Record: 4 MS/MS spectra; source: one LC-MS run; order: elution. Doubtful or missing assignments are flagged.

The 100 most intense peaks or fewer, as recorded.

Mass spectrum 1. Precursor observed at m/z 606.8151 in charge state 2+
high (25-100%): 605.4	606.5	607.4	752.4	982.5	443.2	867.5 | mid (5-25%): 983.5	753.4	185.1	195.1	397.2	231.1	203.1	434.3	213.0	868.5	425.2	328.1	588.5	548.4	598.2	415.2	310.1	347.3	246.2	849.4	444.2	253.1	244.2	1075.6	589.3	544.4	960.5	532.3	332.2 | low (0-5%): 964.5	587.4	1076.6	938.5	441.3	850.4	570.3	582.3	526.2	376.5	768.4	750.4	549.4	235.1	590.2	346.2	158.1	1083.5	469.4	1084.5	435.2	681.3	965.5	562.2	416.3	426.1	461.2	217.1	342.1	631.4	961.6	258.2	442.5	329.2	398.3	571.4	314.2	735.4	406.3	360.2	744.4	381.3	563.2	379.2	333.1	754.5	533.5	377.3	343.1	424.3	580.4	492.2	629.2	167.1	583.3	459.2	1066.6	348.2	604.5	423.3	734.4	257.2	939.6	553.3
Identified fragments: b2-H2O at 235.1, b2 at 253.1, y2-H2O at 257.2, y3-H2O at 328.1, y3 at 346.2, a4 at 441.3, b4 at 469.4, y5 at 532.3, b5 at 582.3, y6 at 631.4, b6 at 681.3, y7 at 744.4, b7-H2O at 750.4, b7 at 768.4, b8-H2O at 849.4, b8-H2O 13C at 850.4, b8 at 867.5, b8 13C at 868.5, b9 at 938.5, b9 13C at 939.6, y9 at 960.5, y9 13C at 961.6, b10 at 1066.6, y10 at 1075.6, y10 13C at 1076.6
Peptide: HDSEIVSVAQK, probability 0.99
Precursor mass error: +0.8 ppm; Matched intensity: 17%; Bond coverage: 9 of 10; Stretches of unproven order: S3-E4

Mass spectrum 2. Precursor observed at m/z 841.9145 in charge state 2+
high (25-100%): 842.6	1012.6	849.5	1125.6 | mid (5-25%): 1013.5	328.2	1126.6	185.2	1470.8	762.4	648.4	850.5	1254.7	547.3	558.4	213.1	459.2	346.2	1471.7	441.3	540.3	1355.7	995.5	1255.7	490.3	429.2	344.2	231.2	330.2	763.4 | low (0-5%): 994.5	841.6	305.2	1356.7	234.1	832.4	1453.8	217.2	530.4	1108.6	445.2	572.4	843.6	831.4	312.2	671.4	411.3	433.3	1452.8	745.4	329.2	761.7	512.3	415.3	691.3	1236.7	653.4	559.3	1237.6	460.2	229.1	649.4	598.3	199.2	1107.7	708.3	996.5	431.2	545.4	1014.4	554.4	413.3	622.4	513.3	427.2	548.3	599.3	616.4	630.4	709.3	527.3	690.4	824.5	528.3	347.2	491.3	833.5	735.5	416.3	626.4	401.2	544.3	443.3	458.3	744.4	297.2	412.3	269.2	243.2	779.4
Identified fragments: a2 at 185.2, b2 at 213.1, y2-NH3 at 217.2, y2 at 234.1, y3 at 305.2, b3 at 328.2, a4 at 401.2, b4-H2O at 411.3, y4-H2O at 415.3, b4 at 429.2, y4 at 433.3, y5 at 490.3, y5 13C at 491.3, b5-H2O at 540.3, y6 at 547.3, y6 13C at 548.3, b5 at 558.4, b5 13C at 559.3, y7-H2O at 630.4, y7 at 648.4, y7 13C at 649.4, b6-H2O at 653.4, b6 at 671.4, y8-H2O at 744.4, y8-NH3 at 745.4, y8 at 762.4, y8 13C at 763.4, y9-H2O at 831.4, y9-NH3 at 832.4, y9-NH3 13C at 833.5, y9 at 849.5, y9 13C at 850.5, y10-H2O at 994.5, y10-NH3 at 995.5, y10-NH3 13C at 996.5, y10 at 1012.6, y10 13C at 1013.5, y11-H2O at 1107.7, y11 at 1125.6, y11 13C at 1126.6, y12-H2O at 1236.7, y12 at 1254.7, y12 13C at 1255.7, y13 at 1355.7, y13 13C at 1356.7, y14-H2O at 1452.8, y14-NH3 at 1453.8, y14 at 1470.8, y14 13C at 1471.7
Peptide: VLDTEIYSNTGGQASK, probability 0.99
Precursor mass error: -0.9 ppm; Matched intensity: 64%; Bond coverage: 13 of 15; Stretches of unproven order: V1-L2, S15-K16

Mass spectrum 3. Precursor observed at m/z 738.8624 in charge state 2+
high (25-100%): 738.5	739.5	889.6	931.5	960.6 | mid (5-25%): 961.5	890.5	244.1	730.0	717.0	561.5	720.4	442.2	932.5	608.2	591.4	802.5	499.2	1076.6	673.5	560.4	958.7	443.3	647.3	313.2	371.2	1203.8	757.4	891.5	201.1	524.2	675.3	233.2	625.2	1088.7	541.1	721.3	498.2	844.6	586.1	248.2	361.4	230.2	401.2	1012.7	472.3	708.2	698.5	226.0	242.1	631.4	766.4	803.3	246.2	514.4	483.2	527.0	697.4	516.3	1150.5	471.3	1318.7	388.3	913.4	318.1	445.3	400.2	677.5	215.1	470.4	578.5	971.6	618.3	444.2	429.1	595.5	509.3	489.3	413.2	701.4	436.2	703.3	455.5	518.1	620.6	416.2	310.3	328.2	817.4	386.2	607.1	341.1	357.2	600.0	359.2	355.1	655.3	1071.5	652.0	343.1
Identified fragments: a3 at 246.2, y2 at 248.2, y3 at 361.4, b4-H2O at 371.2, y8++ at 445.3, y4-H2O at 471.3, y4 at 489.3, b5-H2O at 499.2, y5 at 560.4, y6 at 673.5, b7 at 675.3, parent-H2O++ at 730.0, y7 at 802.5, y8 at 889.6, y8 13C at 890.5, y9 at 960.6, y10 at 1088.7, y11 at 1203.8, y12 at 1318.7
Peptide: ASN[Deamidated]DQASEIAQITK, probability 0.80 / ASNDQ[Deamidated]ASEIAQITK, probability 0.05 / anything else, probability 0.15
The doubt is over which residue is modified.

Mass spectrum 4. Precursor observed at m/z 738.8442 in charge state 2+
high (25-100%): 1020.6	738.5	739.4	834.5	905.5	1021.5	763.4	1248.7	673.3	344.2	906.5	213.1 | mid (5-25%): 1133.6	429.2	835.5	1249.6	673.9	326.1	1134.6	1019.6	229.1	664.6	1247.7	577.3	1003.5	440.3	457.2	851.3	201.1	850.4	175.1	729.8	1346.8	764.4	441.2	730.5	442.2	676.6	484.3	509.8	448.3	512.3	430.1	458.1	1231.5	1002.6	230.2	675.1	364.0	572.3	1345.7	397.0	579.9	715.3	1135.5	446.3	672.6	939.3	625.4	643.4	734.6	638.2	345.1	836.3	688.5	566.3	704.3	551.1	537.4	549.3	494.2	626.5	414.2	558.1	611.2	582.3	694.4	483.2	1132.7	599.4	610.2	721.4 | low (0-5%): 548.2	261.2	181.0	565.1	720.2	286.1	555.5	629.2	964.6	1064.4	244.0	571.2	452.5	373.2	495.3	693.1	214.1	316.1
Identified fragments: y1 at 175.1, a2 at 201.1, b2 at 229.1, b3-H2O at 326.1, b3 at 344.2, a4 at 429.2, b4-NH3 at 440.3, y4 at 448.3, b4 at 457.2, b5 at 572.3, y5 at 577.3, b6-H2O at 625.4, b6 at 643.4, y13++ at 673.3, parent-H2O++ at 729.8, y7 at 763.4, y7 13C at 764.4, y8 at 834.5, y8 13C at 835.5, y9 at 905.5, y9 13C at 906.5, y10-H2O at 1002.6, y10-NH3 at 1003.5, y10 at 1020.6, y10 13C at 1021.5, y11 at 1133.6, y11 13C at 1134.6, y12 at 1248.7, y12 13C at 1249.6, y13 at 1345.7
Peptide: MPDLN[Deamidated]AASVEAAMR, probability 0.95
Precursor mass error: -0.7 ppm; Matched intensity: 51%; Bond coverage: 10 of 13; Stretches of unproven order: S8-V9, A11-M13

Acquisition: Sample conditions: organism: enrichment culture (Acetobacterium wieringae and Comamonas sp.); material: cells; medium: H2/bicarbonate minimal medium; treatment: isoprene; time: 10 days. The peptides result from digestion with trypsin. The fragmentation method was HCD, and the measurements were made on Orbitrap Fusion Lumos. Low-resolution MS/MS; allow 0.5 m/z on fragment masses.